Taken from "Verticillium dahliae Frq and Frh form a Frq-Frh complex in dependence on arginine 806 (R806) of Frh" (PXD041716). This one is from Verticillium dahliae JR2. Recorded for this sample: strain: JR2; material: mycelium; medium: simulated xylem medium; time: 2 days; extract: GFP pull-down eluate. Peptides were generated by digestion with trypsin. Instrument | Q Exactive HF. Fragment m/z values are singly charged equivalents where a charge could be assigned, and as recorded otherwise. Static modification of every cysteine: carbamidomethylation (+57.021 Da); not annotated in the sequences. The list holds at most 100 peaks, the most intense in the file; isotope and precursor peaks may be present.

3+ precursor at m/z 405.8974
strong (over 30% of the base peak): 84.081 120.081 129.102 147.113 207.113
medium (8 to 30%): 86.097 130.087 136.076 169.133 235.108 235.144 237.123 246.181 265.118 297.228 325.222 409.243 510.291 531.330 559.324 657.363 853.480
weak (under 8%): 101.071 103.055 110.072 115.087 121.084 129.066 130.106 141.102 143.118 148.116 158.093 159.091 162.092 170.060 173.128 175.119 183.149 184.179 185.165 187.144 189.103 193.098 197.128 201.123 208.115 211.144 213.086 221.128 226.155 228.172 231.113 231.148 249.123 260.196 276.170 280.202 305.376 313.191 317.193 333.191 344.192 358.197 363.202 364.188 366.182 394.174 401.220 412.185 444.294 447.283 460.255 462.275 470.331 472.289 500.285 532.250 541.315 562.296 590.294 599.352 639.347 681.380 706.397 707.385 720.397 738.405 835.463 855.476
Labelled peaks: y1 at 147.113 | y2 at 246.181 | y3 at 409.243 | y4 at 510.291 | y5 at 657.363 | y7 at 853.480 | b2 at 235.108 | b3 at 363.202 | b4 at 460.255 | b5 at 559.324 | b6 at 706.397 | y1-H2O at 129.102 | y1-NH3 at 130.087 | y2-H2O at 228.172 | y5-H2O at 639.347 | y7-H2O at 835.463 | b5-H2O at 541.315 | a2 at 207.113 | a5 at 531.330 | int PV-CO at 169.133 | int PV at 197.128 | int FT-CO at 221.128 | int KP at 226.155 | int FT-H2O at 231.113 | int TY-CO at 237.123 | int FT at 249.123 | int TY at 265.118 | int FK at 276.170 | int KPV at 325.222 | int TYV at 364.188 | int FTY-H2O at 394.174 | int FTY at 412.185 | int FKPV at 472.289 | imm(K-NH3) at 84.081 | imm(F) at 120.081 | imm(Y) at 136.076 | imm(F) 13C at 121.084 | y1-H2O 13C at 130.106 | y1 13C at 148.116 | a2 13C at 208.115
Matches:
#1 SFKPVFTYVK [99%]
Modified residues: none | Bonds covered: 8 of 9 | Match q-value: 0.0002 | Source protein: Ysc84 actin-binding domain-containing protein (BJF96_g4041, A0A2J8C6X9) | Neutral mass: 1214.670 Da | Order not shown by the fragments: S1-F2